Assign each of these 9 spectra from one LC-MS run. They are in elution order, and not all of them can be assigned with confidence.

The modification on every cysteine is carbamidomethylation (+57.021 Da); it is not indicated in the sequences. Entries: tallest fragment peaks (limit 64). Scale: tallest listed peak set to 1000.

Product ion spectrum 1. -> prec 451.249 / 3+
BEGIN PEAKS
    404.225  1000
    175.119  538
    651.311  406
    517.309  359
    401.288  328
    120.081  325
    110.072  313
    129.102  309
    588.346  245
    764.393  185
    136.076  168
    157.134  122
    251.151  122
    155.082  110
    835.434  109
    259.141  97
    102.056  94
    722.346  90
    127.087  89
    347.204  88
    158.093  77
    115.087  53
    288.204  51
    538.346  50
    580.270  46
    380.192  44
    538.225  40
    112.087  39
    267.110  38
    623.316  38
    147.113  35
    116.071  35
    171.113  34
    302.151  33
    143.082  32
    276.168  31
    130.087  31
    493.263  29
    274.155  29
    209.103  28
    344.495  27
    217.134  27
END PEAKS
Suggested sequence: LHEEAALALGATR [99%]
Ion assignments: 404.23 y4+; 175.12 y1+; 651.31 b6+; 517.31 y5+; 110.07 immonium H; 588.35 y6+; 764.39 b7+; 251.15 b2+; 835.43 b8+; 259.14 y2-NH3+; 102.06 immonium E; 347.20 y3+; 158.09 y1-NH3+; 115.09 internal AA-CO; 580.27 b5+; 380.19 b3+; 112.09 immonium R-NH3; 267.11 internal HE; 623.32 a6+; 171.11 internal LG; 143.08 internal AA; 276.17 y2+

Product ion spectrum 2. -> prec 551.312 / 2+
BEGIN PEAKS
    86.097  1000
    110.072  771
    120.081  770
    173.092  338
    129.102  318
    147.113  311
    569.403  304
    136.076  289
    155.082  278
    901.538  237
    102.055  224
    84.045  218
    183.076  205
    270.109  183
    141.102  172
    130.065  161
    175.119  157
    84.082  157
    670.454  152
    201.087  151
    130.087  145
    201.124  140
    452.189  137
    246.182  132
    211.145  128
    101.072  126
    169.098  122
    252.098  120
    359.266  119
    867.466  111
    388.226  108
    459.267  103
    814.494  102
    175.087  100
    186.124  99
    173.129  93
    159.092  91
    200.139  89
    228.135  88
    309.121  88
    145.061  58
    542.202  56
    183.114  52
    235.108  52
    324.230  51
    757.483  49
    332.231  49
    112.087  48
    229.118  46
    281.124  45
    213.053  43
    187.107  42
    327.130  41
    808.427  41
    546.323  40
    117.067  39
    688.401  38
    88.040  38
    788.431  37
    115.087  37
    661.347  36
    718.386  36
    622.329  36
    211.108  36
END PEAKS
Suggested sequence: EASGSTPLLVK [99%]
Ion assignments: 86.10 immonium L/I; 173.09 a2+; 129.10 y1-H2O+; 147.11 y1+; 569.40 y5+; 901.54 y9+; 102.06 a1+; 84.05 immonium E-H2O; 183.08 b2-H2O+; 270.11 b3-H2O+; 84.08 immonium K-NH3; 670.45 y6+; 201.09 b2+; 130.09 y1-NH3+; 246.18 y2+; 359.27 y3+; 324.23 internal PLL; 757.48 y7+; 327.13 b4-H2O+

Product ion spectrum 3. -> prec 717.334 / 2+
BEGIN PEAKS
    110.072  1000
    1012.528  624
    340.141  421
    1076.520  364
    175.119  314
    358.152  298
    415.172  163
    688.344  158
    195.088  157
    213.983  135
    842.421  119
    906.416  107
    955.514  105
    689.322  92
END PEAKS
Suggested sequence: GYHGLAM(+15.99)PTWER [90%]
Ion assignments: 110.07 immonium H; 1012.53 y9-CH4SO+; 340.14 b3-H2O+; 1076.52 y9+; 175.12 y1+; 358.15 b3+; 415.17 b4+; 688.34 y5+; 195.09 internal HG; 842.42 y7-CH4SO+; 906.42 y7+

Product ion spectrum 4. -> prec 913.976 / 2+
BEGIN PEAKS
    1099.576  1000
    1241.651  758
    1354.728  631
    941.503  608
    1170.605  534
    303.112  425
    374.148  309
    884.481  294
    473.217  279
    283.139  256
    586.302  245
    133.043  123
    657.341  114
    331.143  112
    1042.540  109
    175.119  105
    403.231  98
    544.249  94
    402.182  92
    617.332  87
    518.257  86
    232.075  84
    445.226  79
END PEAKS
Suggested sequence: AACAVLAAGTGPVAVDVER [99%]
Ion assignments: 1099.58 y11+; 1241.65 y13+; 1354.73 y14+; 941.50 y9+; 1170.61 y12+; 303.11 b3+; 374.15 b4+; 884.48 y8+; 473.22 b5+; 586.30 b6+; 133.04 immonium C(cam); 657.34 b7+; 331.14 internal CAV; 1042.54 y10+; 175.12 y1+; 403.23 y3+; 402.18 internal ACAV; 617.33 y5+; 518.26 y4+; 232.08 internal AC; 445.23 a5+

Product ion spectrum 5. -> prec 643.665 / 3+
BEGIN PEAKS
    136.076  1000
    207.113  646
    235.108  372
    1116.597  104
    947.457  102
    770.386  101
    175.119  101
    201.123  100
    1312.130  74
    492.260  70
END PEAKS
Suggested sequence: AYAFFGRPIWVEGYPR [90%]
Ion assignments: 136.08 immonium Y; 207.11 a2+; 235.11 b2+; 1116.60 y9+; 175.12 y1+; 492.26 y4+

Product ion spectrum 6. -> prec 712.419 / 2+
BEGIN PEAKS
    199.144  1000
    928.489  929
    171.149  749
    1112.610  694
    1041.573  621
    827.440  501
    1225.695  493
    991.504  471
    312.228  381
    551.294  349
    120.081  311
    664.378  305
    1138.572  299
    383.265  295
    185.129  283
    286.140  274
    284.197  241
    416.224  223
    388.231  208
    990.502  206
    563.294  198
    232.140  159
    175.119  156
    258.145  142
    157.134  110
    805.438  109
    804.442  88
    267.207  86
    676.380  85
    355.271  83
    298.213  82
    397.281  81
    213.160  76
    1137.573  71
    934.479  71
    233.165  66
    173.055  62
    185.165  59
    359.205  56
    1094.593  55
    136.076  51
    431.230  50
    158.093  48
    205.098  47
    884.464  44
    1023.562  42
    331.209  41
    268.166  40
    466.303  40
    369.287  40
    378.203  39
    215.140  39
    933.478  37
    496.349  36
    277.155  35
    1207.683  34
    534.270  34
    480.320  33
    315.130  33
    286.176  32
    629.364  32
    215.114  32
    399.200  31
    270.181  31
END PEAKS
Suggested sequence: VVIALTYIYGVGR [99%]
Ion assignments: 199.14 b2+; 928.49 y8+; 171.15 a2+; 1112.61 y10+; 1041.57 y9+; 827.44 y7+; 1225.70 y11+; 312.23 b3+; 551.29 y5+; 664.38 y6+; 383.27 b4+; 185.13 internal IA; 284.20 internal VIA; 388.23 y4+; 232.14 y2+; 175.12 y1+; 157.13 internal IA-CO; 355.27 a4+; 298.21 internal IAL; 397.28 internal VIAL; 213.16 internal VI; 185.17 internal VI-CO; 1094.59 y10-H2O+; 136.08 immonium Y; 158.09 y1-NH3+; 1023.56 y9-H2O+; 331.21 y3+; 268.17 internal ALT-H2O; 378.20 internal LTY; 215.14 internal LT; 496.35 b5+; 277.16 internal YI; 1207.68 y11-H2O+; 534.27 y5-NH3+; 286.18 internal ALT; 215.11 y2-NH3+
Probably mixed in: DGLFGEQIFGPSR (2+, m/z 711.85): 173.06 b2+; 286.14 b3+; 359.21 y3+; 416.22 y4+; 563.29 y5+; 676.38 y6+; 804.44 y7+; 933.48 y8+; 990.50 y9+; 1137.57 y10+

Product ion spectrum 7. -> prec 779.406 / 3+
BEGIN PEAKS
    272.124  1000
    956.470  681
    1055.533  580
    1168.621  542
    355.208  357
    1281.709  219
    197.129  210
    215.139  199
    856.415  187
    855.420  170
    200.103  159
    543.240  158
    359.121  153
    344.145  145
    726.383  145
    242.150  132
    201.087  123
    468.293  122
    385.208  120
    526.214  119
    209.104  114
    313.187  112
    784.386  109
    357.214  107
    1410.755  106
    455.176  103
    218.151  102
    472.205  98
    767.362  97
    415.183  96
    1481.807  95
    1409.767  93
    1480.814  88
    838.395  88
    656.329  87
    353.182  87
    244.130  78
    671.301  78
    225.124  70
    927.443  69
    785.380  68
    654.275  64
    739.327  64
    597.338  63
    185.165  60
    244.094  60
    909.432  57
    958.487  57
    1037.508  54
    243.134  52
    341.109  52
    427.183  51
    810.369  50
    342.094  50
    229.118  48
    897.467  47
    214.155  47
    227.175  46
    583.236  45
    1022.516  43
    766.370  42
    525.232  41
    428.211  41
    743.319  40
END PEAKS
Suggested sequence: AAEIQDDLAQILVTEEEIHAK [98%]
Ion assignments: 272.12 b3+; 956.47 y8+; 1055.53 y9+; 1168.62 y10+; 355.21 y3+; 1281.71 y11+; 215.14 internal EI-CO; 856.42 b8+; 855.42 y7+; 200.10 internal AQ; 359.12 internal QDD; 344.15 internal DDL; 726.38 y6+; 242.15 internal IQ; 201.09 internal AE; 468.29 y4+; 385.21 b4+; 209.10 internal HA; 313.19 internal LAQ; 357.21 a4+; 218.15 y2+; 472.21 internal IQDD; 415.18 internal DDLA; 1481.81 b14+; 1409.77 y12+; 1480.81 y13+; 838.40 b8-H2O+; 244.13 a3+; 225.12 internal EI-H2O; 927.44 b9+; 597.34 y5+; 244.09 internal QD; 909.43 b9-H2O+; 243.13 internal EI; 229.12 internal DL; 214.16 internal IQ-CO; 227.18 internal IL; 428.21 y7++; 743.32 b7+

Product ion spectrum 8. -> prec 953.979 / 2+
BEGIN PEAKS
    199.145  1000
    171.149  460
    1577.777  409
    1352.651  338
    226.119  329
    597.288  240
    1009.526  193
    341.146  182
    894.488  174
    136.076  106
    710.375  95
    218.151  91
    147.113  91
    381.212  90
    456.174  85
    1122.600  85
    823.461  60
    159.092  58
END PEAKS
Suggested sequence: VVMPQDDLDAIISEYAK [99%]
Ion assignments: 199.15 b2+; 171.15 a2+; 1577.78 y14+; 1352.65 y12+; 226.12 internal PQ; 597.29 y5+; 1009.53 y9+; 341.15 internal PQD; 894.49 y8+; 136.08 immonium Y; 710.38 y6+; 218.15 y2+; 147.11 y1+; 381.21 y3+; 456.17 internal PQDD; 1122.60 y10+; 823.46 y7+

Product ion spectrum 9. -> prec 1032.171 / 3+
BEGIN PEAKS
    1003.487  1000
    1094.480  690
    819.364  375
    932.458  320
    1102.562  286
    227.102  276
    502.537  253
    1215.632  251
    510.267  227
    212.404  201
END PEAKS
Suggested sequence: HAVDAGEVEADPEVLAFELVALNEEANSR [60%]
Ion assignments: 1003.49 y9+; 1094.48 b11+; 819.36 y7+; 932.46 y8+; 1102.56 y10+; 227.10 internal PE; 1215.63 y11+

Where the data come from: Taxon: Microbacterium sp. The study examines the proteome of Microbacterium sp. HG3 exposed to 10 µM uranyl nitrate compared with unexposed control cultures. Samples were taken 30 min, 4 h and 24 h after exposure, and spectra were searched against a protein database derived from the strain's complete genome. The sample: strain: HG3. The peptides result from digestion with trypsin. Mass spectrometer used: Q Exactive HF.